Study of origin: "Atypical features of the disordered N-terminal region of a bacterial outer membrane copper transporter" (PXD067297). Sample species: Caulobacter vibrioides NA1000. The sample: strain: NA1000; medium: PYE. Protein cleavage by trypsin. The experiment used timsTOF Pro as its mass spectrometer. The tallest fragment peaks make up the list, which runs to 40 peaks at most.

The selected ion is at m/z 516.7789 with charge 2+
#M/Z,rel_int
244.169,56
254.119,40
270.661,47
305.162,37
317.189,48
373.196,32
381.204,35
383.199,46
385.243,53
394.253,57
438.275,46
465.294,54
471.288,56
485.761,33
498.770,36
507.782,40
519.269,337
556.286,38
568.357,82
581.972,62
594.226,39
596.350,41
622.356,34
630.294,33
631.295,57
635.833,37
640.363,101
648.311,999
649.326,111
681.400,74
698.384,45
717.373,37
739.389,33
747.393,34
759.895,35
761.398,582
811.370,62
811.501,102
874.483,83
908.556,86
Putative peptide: ASILEAMAAR
Match probability: 99%
Lower-ranked matches: -
Precursor error: -0.1 ppm
Matched intensity: 60%
Bonds covered: 5 of 9
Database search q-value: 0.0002
Protein's organism: Caulobacter vibrioides
Observed mass: 1031.543 Da
Order not shown by the fragments: A1-S2, A6-M7, A8-R10
Ions assigned: 648.311: y6; 761.398: y7; 519.269: y5; 874.483: y8; 631.295: y6-NH3; 244.169: a3; 385.243: b4; 317.189: y3; 507.782: prec-H2O²⁺; 381.204: y7²⁺; 630.294: y6-H2O
Probably mixed in: LKDPSVPIQVNLPK/3 at m/z 516.64, with 471.288: y4; 640.363: b6; 811.501: y7; 908.556: y8